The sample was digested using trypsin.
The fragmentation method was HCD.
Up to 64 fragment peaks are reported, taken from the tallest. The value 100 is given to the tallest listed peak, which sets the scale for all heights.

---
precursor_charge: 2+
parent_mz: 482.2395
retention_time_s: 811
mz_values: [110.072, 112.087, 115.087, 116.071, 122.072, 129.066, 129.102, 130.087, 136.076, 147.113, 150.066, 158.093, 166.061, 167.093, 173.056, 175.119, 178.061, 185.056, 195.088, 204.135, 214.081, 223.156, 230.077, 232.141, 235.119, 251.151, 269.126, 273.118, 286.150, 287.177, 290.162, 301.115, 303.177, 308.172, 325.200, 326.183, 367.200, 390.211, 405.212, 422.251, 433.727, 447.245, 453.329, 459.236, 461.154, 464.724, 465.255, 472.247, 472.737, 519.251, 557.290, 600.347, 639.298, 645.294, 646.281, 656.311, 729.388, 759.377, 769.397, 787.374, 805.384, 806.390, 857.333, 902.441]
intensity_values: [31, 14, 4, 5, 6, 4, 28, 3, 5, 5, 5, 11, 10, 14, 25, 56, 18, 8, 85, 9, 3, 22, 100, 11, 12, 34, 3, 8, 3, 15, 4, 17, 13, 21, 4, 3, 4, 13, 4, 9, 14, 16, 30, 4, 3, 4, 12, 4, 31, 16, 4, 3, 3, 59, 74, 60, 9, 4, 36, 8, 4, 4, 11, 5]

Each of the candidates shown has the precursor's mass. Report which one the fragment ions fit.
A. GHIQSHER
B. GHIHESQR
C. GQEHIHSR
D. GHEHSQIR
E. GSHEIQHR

Answer: B
In terms of matched b and y ions, the counts are 5 for A, 8 for B, 1 for C, 3 for D and 1 for E.

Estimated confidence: very strong
Interpreted peaks: imm. H 110.072; imm. R-17 112.087; y(1)-17 158.093; a(2) 167.093; y(1) 175.119; b(2) 195.088; y(2)-17 286.150; b(3)-18 290.162; y(2) 303.177; b(3) 308.172; y(3) 390.211; y(4) 519.251; y(5) 656.311; y(6) 769.397